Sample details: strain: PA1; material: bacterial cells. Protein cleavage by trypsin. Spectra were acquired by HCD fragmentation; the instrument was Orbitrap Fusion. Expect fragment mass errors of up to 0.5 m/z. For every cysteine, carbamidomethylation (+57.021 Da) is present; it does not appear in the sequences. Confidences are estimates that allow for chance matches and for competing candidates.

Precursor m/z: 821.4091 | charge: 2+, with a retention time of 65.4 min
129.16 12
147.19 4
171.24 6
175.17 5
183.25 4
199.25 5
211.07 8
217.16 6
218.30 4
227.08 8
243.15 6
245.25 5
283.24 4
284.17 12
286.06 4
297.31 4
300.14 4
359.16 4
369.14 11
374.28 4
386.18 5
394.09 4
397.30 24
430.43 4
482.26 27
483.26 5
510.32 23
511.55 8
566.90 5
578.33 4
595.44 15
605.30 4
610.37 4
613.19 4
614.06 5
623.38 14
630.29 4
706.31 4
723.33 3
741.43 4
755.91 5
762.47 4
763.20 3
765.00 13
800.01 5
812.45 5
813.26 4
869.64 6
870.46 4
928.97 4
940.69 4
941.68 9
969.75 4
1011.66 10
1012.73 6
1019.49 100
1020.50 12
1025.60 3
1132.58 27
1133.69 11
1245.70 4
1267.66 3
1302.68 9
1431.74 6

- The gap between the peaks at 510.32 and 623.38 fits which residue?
  The distance between the peaks is 113.06, which fits the residue mass of leucine or isoleucine (L/I), 113.08.

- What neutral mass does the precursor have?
  A neutral mass of 1640.804 Da follows from (m/z − 1.00728) × 2.

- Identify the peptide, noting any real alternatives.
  {"LPEGILPCCDVVNR": "99%"}

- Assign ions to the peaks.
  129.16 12 unknown
147.19 4 unknown
171.24 6 unknown
175.17 5 y1
183.25 4 a2
199.25 5 unknown
211.07 8 b2
217.16 6 unknown
218.30 4 unknown
227.08 8 unknown
243.15 6 unknown
245.25 5 unknown
283.24 4 unknown
284.17 12 unknown
286.06 4 unknown
297.31 4 unknown
300.14 4 unknown
359.16 4 unknown
369.14 11 a4
374.28 4 unknown
386.18 5 unknown
394.09 4 unknown
397.30 24 b4
430.43 4 unknown
482.26 27 a5
483.26 5 unknown
510.32 23 b5
511.55 8 unknown
566.90 5 y9²⁺
578.33 4 unknown
595.44 15 a6
605.30 4 unknown
610.37 4 unknown
613.19 4 unknown
614.06 5 unknown
623.38 14 b6
630.29 4 unknown
706.31 4 unknown
723.33 3 unknown
741.43 4 unknown
755.91 5 unknown
762.47 4 y6
763.20 3 unknown
765.00 13 y13²⁺
800.01 5 unknown
812.45 5 precursor-H2O²⁺
813.26 4 unknown
869.64 6 unknown
870.46 4 unknown
928.97 4 unknown
940.69 4 unknown
941.68 9 unknown
969.75 4 unknown
1011.66 10 unknown
1012.73 6 unknown
1019.49 100 y8
1020.50 12 y8 iso1
1025.60 3 unknown
1132.58 27 y9
1133.69 11 y9 iso1
1245.70 4 y10
1267.66 3 unknown
1302.68 9 y11
1431.74 6 y12

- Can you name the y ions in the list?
  y1, y6, y8, y9, y10, y11, y12 and y13.

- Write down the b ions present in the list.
  b2, b4, b5 and b6.

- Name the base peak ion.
  The ion y8 accounts for m/z 1019.49: the last 8 residues (PCCDVVNR), charge 1+.